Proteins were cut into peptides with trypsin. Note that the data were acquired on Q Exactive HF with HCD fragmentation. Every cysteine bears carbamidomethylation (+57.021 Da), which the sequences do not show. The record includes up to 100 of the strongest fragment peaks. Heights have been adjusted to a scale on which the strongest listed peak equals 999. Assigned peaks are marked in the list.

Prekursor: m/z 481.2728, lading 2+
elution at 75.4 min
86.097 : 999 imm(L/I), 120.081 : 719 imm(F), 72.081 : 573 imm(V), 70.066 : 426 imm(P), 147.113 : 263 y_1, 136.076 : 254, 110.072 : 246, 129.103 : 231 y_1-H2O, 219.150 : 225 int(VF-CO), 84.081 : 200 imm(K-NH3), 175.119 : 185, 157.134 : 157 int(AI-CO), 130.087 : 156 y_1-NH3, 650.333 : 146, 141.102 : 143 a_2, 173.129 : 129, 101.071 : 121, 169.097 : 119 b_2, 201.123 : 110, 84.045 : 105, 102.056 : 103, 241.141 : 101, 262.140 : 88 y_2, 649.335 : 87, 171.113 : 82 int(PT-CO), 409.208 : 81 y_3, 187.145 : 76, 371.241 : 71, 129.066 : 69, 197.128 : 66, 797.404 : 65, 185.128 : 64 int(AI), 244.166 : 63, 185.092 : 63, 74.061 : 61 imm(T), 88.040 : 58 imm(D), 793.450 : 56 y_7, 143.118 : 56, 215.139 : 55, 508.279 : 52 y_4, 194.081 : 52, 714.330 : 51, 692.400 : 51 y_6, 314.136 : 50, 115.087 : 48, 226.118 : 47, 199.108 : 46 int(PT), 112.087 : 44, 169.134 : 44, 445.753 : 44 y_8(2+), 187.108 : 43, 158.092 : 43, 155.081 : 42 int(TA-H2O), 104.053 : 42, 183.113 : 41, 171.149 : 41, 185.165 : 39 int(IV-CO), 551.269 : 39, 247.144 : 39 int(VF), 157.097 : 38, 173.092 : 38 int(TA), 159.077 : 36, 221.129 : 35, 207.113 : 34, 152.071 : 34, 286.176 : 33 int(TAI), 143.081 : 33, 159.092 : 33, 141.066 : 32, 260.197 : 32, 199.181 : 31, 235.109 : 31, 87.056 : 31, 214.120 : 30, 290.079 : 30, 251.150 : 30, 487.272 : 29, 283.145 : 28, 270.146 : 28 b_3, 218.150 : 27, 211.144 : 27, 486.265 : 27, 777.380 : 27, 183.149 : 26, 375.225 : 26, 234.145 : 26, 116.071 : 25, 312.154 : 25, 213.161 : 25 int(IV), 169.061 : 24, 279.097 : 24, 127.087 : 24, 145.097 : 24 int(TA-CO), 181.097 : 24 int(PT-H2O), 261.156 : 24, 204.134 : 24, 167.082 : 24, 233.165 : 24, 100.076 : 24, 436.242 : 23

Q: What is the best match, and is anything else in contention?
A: APTAIVFDK (prob. 0.99)

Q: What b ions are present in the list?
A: b2 and b3.

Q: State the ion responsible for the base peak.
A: Peak at m/z 86.097, assigned imm(L/I): the immonium ion of leucine or isoleucine.

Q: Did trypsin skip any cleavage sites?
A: Zero missed sites.